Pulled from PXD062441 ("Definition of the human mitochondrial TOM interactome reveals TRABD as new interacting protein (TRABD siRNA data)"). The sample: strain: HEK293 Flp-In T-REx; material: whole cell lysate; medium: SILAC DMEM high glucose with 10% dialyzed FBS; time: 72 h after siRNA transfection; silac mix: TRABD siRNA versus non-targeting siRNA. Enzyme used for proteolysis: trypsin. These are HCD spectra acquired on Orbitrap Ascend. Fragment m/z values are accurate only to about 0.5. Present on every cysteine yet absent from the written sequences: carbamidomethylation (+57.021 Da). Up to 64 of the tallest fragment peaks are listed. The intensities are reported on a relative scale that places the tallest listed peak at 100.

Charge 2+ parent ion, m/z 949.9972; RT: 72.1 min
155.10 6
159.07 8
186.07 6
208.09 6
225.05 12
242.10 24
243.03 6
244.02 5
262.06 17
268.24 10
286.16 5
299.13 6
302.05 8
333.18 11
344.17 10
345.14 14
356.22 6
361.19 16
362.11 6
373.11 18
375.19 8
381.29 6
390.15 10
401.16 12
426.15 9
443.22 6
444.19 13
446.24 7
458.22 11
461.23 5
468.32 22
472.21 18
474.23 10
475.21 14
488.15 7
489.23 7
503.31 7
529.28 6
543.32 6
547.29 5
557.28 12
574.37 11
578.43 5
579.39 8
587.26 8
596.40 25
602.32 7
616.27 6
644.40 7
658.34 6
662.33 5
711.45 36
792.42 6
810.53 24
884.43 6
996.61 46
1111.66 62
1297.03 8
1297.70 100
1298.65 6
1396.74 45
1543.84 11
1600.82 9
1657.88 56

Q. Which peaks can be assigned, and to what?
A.
* 155.10 = y1
* 159.07 = imm. W
* 225.05 = b2-NH3
* 242.10 = b2
* 268.24 = y2
* 299.13 = b3
* 356.22 = b4
* 381.29 = y3
* 468.32 = y4
* 475.21 = a5
* 503.31 = b5
* 547.29 = y9-H2O(2+)
* 574.37 = a6
* 578.43 = y5-H2O
* 579.39 = y5-NH3
* 596.40 = y5
* 602.32 = b6
* 711.45 = y6
* 810.53 = y7
* 996.61 = y8
* 1111.66 = y9
* 1297.70 = y10
* 1298.65 = y10 13C
* 1396.74 = y11
* 1543.84 = y12
* 1600.82 = y13
* 1657.88 = y14

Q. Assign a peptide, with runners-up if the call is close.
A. LQGGFVWDWVDQSLIK[Label:13C(6)15N(2)] - high, 99%

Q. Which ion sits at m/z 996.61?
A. The peak at m/z 996.61 is y8: the last 8 residues (WVDQSLIK), charge 1+.

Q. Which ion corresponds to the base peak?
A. For m/z 1297.70, the assignment is y10: the last 10 residues (WDWVDQSLIK), charge 1+.